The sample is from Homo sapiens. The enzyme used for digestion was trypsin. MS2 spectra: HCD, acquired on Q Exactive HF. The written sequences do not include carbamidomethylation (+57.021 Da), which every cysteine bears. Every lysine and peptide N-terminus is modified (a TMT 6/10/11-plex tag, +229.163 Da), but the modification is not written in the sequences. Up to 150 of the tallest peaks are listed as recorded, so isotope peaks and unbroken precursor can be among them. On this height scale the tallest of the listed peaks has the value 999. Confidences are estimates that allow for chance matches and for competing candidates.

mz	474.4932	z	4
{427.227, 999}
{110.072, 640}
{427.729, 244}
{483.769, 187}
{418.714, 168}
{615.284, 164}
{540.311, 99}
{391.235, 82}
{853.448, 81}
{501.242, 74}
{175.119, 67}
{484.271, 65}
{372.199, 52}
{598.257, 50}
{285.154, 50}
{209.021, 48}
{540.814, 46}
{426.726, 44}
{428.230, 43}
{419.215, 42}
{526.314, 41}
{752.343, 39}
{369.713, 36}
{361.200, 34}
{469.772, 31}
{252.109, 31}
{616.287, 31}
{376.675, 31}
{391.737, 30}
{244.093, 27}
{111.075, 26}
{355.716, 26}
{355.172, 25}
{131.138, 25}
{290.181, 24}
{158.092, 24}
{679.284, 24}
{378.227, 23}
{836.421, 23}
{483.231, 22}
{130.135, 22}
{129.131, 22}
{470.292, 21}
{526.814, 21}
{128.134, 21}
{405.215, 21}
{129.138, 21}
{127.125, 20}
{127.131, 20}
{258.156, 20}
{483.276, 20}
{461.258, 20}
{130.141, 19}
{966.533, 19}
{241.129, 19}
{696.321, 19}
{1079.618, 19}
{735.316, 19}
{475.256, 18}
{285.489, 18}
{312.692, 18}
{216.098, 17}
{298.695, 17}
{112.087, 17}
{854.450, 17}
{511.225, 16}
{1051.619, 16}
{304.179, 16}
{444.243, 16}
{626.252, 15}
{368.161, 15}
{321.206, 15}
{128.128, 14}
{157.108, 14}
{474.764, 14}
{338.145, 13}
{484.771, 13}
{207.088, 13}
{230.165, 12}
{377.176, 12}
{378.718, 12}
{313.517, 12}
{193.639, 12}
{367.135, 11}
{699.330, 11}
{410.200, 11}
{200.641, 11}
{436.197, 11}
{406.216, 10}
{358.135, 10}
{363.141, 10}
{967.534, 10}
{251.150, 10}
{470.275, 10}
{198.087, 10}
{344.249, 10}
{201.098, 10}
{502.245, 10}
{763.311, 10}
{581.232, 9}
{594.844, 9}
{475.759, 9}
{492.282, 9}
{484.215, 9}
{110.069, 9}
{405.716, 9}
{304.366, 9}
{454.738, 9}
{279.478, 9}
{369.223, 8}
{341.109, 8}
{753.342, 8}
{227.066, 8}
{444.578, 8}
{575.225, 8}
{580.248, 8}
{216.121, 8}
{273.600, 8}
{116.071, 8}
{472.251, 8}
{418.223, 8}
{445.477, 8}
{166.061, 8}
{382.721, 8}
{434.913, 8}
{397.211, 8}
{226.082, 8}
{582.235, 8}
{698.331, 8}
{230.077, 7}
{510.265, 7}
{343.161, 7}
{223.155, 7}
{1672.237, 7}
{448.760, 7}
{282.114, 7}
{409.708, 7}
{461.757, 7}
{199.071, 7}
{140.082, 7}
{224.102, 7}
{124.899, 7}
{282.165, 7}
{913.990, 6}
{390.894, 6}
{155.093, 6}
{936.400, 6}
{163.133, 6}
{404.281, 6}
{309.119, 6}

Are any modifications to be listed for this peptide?
The answer is yes: oxidation on M12.

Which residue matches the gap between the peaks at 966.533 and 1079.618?
Observed 113.085, residue mass 113.084, matched to leucine or isoleucine (L/I).

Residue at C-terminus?
Arginine (R).

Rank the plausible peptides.
- RTHNDIIHNENM[Oxidation]R 99%

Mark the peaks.
427.227  b5(2+)
110.072  immonium H
427.729  b5(2+) 13C
483.769  b6(2+)
418.714  b5-NH3(2+)
615.284  y5-CH4SO
540.311  b7(2+)
853.448  b5
501.242  y4-CH4SO
175.119  y1
484.271  b6(2+) 13C
372.199  y3-CH4SO
285.154  b5(3+)
540.814  b7(2+) 13C
428.230  b5(2+) 13C2
419.215  b5-NH3(2+) 13C
752.343  y6-CH4SO
369.713  b4(2+)
361.200  b4-NH3(2+)
252.109  int HN
616.287  y5-CH4SO 13C
244.093  int NE
111.075  immonium H 13C
131.138  reporter ion
158.092  y1-NH3
679.284  y5
836.421  b5-NH3
130.135  reporter ion
129.131  reporter ion
470.292  b2-NH3
128.134  reporter ion
129.138  reporter ion
127.125  reporter ion
127.131  reporter ion
258.156  y2-CH4SO
130.141  reporter ion
966.533  b6
1079.618  b7
285.489  b5(3+) 13C
312.692  b3(2+)
216.098  int NE-CO
112.087  immonium R-NH3
854.450  b5 13C
1051.619  a7
304.179  b3-NH3(2+)
444.243  b9(3+)
128.128  reporter ion
157.108  y1-H2O
484.771  b6(2+) 13C2
193.639  b1(2+)
367.135  int HND
436.197  y3
358.135  int NEN
967.534  b6 13C
251.150  int IH
502.245  y4-CH4SO 13C
753.342  y6-CH4SO 13C
444.578  b9(3+) 13C
418.223  b5-H2O(2+)
226.082  int NE-H2O
230.077  int ND
343.161  int NDI
223.155  int IH-CO

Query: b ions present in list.
b1, b3, b4, b5, b6, b7 and b9.

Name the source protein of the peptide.
Ezrin (EZR, P15311), residues 547 to 559.

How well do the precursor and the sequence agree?
Against the calculated m/z of 474.4930, the error is +0.3 ppm.